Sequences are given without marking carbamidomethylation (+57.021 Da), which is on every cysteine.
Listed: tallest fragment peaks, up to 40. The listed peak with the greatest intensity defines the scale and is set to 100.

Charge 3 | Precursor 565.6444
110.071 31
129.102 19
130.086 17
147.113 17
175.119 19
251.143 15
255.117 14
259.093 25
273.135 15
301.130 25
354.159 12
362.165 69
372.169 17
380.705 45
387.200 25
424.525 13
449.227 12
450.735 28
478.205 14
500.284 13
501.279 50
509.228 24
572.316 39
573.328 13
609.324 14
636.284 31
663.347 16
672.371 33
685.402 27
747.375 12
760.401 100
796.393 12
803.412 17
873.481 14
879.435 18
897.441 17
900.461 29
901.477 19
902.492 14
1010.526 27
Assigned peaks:
501.279	y5
572.316	y6
685.402	y7
1010.526	b10
387.200	y4-NH3
175.119	y1
879.435	b9-H2O
897.441	b9
251.143	y5^2
449.227	b9^2
796.393	b8
Suggested sequence: AGGRPDELTLIAPASAR (confidence 0.90)
Modifications: none; Matched intensity: 27%; Cleavages seen: 6 of 16; From protein: Transcription-repair-coupling factor (mfd, P9WMQ5); Protein positions: 33-49; Species: Mycobacterium tuberculosis
Further peaks fit a co-eluting peptide: HYAHVDAPGHADYIK [z=3] - y1 147.113, b2 301.130, b3 372.169, b4 509.228, y5 609.324, y8 900.461

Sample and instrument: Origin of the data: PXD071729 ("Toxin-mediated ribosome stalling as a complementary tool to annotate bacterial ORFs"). Taxon: Mycobacterium tuberculosis H37Rv. The peptides result from digestion with trypsin. Acquisition was done on Orbitrap Eclipse.